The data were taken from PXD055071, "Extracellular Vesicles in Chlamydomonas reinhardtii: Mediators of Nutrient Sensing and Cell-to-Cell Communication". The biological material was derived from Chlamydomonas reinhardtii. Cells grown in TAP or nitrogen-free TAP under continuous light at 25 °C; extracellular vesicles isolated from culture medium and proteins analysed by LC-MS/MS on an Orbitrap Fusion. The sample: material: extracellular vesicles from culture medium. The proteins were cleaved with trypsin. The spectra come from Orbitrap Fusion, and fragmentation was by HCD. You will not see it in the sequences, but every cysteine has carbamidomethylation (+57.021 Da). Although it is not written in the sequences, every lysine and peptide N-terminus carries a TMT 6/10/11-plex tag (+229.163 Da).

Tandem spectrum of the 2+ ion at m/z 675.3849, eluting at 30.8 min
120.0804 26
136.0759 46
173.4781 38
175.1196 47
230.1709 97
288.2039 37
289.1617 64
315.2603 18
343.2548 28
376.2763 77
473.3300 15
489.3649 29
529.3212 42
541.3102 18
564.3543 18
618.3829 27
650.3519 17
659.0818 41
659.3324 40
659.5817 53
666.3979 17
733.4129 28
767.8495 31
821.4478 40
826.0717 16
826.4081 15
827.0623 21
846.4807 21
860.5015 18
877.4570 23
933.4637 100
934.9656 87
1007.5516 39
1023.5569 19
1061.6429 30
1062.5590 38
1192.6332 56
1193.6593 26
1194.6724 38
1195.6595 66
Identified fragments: y1 at 175.1196 | y2 at 288.2039 | y7 at 821.4478 | b1 at 343.2548 | b3 at 529.3212 | b5 at 733.4129 | b6 at 846.4807 | b8 at 1062.5590 | a1 at 315.2603 | immonium F at 120.0804 | whole tag at 230.1709
Likeliest peptide: LADFGLSELR
Confidence: 0.99
Modified residues: only the fixed ones; Calculated mass: 1348.7554 Da; Error: -0.1 ppm; Intensity explained: 28%; Bonds covered: 6 of 9; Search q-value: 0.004; Organism: Chlamydomonas reinhardtii